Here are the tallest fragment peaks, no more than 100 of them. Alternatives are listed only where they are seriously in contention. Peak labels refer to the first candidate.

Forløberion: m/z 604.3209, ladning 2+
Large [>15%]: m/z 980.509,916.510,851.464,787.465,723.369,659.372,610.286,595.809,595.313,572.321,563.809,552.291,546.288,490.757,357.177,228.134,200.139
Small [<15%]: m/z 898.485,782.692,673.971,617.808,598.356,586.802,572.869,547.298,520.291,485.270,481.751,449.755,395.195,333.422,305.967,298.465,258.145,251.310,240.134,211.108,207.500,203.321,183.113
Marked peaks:
* 200.139 = a2
* 211.108 = b2-NH3
* 228.134 = b2
* 240.134 = internal EK-H2O
* 258.145 = internal EK
* 357.177 = b3
* 395.195 = y3
* 481.751 = y8-H2O^2
* 485.270 = b4
* 490.757 = y8^2
* 546.288 = y5-CH4SO
* 547.298 = y9^2
* 572.321 = precursor-CH4SO^2
* 595.313 = precursor-H2O^2
* 595.809 = precursor-NH3^2
* 598.356 = b5
* 610.286 = y5
* 659.372 = y6-CH4SO
* 723.369 = y6
* 787.465 = y7-CH4SO
* 851.464 = y7
* 916.510 = y8-CH4SO
* 980.509 = y8
Rank 1: NIEKITNTM[+15.9949]K - 0.99
Modified residues: oxidation on M9
Molecular formula: C50H90N14O18S
Calculated mass: 1206.6278 Da
Intensity explained: 79%
Bond coverage: 6 of 9
Protein match: ATP synthase subunit gamma (CTHT_0057740, G0SCM3)
Precursor neutral mass: 1206.627 Da

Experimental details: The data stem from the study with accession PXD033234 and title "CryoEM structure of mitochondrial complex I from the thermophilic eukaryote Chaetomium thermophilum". The sample was taken from Thermochaetoides thermophila. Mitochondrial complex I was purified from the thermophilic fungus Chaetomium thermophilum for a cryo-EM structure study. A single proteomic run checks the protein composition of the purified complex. Purified complex I reduced with TCEP, alkylated with IAA, digested on S-Trap, C18 desalted; nanoLC on 50 cm C18 column, 45 min gradient, Orbitrap Fusion Lumos data-dependent HCD. Protease: trypsin. Spectra were recorded on Orbitrap Fusion Lumos using HCD fragmentation.